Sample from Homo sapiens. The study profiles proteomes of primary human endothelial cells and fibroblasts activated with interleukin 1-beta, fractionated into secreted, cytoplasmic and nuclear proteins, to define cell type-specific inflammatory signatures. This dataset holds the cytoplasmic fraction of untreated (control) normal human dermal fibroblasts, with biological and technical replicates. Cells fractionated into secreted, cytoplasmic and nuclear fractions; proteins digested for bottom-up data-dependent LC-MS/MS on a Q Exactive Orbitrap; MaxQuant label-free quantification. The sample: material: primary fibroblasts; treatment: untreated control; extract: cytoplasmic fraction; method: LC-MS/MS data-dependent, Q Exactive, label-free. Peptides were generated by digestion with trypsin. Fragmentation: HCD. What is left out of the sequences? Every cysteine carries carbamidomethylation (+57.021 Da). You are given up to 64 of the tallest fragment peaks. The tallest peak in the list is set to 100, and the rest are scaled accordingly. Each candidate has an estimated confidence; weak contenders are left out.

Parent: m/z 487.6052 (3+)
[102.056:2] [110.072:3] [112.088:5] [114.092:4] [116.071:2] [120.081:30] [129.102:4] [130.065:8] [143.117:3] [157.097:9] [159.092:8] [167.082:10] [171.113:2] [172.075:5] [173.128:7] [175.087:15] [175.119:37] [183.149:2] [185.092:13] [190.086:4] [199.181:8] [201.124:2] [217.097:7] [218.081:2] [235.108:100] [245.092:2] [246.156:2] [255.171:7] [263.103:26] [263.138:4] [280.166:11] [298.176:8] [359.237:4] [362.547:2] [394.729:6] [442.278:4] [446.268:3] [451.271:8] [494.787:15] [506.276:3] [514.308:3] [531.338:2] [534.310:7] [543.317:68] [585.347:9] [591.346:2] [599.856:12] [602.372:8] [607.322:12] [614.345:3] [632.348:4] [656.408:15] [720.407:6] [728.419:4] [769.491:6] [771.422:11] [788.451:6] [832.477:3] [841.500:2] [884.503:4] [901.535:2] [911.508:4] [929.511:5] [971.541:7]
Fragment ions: 235.108 -> a2, 543.317 -> y9^2+, 175.119 -> y1, 120.081 -> imm. F, 263.103 -> b2, 494.787 -> y8^2+, 185.092 -> int PS, 599.856 -> y10^2+, 771.422 -> y6-NH3, 280.166 -> int LPS-H2O, 167.082 -> int PS-H2O, 585.347 -> y5-NH3, 157.097 -> int PS-CO, 159.092 -> imm. W, 451.271 -> y7^2+, 298.176 -> int LPS, 602.372 -> y5, 534.310 -> y9-H2O^2+, 173.128 -> int SL-CO, 971.541 -> y8-NH3, 394.729 -> y6^2+, 788.451 -> y6, 112.088 -> imm. R-NH3, 884.503 -> y7-NH3, 514.308 -> y4-NH3, 201.124 -> int SL, 531.338 -> y4, 245.092 -> b2-H2O, 591.346 -> y10-NH3^2+, 362.547 -> y9^3+, 901.535 -> y7
Suggested sequence: DFLPSLWASIRR, probability 0.99
Modified residues: none | Molecular formula: C68H105N19O17 | Cleavages seen: 8 of 11 | From protein: MMS19 nucleotide excision repair protein homolog (MMS19, Q96T76) | Location: 296-307 | Organism: Homo sapiens